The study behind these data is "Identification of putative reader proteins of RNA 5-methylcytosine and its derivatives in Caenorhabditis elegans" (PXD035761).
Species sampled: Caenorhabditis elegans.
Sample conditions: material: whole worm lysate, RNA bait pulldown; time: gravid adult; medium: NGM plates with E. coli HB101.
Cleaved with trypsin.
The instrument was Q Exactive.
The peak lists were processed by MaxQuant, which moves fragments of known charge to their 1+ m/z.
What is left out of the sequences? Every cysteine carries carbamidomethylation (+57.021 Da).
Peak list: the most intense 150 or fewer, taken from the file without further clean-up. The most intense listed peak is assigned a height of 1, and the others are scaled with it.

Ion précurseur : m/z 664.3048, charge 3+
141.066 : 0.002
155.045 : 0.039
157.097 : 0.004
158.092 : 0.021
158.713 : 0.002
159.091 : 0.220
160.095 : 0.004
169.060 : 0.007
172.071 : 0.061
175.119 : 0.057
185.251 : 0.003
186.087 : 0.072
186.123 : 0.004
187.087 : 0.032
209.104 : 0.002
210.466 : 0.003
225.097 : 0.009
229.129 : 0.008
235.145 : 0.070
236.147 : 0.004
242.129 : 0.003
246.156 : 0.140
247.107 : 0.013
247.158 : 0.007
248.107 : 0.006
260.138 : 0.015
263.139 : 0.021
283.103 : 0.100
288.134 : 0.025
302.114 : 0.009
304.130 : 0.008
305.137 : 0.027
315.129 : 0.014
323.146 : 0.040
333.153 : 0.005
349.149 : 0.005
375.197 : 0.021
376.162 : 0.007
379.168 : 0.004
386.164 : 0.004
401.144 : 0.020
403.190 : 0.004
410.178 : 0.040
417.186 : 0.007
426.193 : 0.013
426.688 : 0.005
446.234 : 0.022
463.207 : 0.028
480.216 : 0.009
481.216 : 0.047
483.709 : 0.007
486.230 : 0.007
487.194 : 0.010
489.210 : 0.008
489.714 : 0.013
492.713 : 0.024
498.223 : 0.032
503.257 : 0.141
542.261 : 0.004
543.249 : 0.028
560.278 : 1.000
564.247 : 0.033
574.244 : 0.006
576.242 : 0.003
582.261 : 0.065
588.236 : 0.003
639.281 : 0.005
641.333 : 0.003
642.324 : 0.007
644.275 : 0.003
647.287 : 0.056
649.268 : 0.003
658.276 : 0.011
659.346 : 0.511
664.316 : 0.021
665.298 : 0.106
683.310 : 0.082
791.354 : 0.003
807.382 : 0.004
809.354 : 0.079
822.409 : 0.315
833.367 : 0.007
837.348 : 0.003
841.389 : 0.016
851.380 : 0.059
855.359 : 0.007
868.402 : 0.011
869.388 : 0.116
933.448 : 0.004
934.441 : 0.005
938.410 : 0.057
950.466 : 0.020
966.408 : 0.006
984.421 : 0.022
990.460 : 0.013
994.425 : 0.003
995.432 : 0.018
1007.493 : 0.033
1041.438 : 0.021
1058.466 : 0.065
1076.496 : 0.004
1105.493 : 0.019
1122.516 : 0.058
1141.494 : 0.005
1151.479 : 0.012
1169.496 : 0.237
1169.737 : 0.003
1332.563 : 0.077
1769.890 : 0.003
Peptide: NAHSATTWS[Formyl]GQYVGGAEAR
Confidence in the match: 90%
Also possible: none found
Modifications: formylation on S9 | Elemental formula: C84H123N27O30 | Calculated mass: 1989.8929 Da | Precursor mass error: -0.2 ppm | Bonds covered: 17 of 18 | Organism: Streptomyces avidinii
Peak assignments:
560.278  y6
659.346  y7
822.409  y8
1169.496  b11
159.091  immonium W
503.257  y5
246.156  y2
869.388  b8
683.310  b7
1332.563  b12
186.087  b2
235.145  int YV-CO
582.261  b6
851.380  b8-H2O
1122.516  y11
175.119  y1
481.216  b5
410.178  b4
323.146  b3
564.247  b6-H2O
1007.493  y10
463.207  b5-H2O
543.249  y6-NH3
305.137  b3-H2O
288.134  int TW
492.713  b9²⁺
984.421  b9
446.234  y4
375.197  y3
263.139  int YV
158.092  a2
1041.438  b10
950.466  y9
1105.493  y11-NH3
841.389  a8
260.138  int TW-CO
315.129  int GGAE
990.460  y10-NH3
426.193  b8-H2O²⁺
1151.479  b11-H2O
658.276  b12-NH3²⁺
487.194  int WS[Formyl]GQ
302.114  int WS[Formyl]
225.097  int HS
229.129  y2-NH3
642.324  y7-NH3
169.060  b2-NH3
486.230  y5-NH3
247.158  y2 iso1
483.709  b9-H2O²⁺
966.408  b9-H2O
333.153  b7-H2O²⁺
1141.494  a11
349.149  int GQY
426.688  b8-NH3²⁺
157.097  int VG
160.095  immonium W iso1
236.147  int YV-CO iso1
933.448  y9-NH3
576.242  b11-H2O²⁺
641.333  y7-H2O
209.104  int AH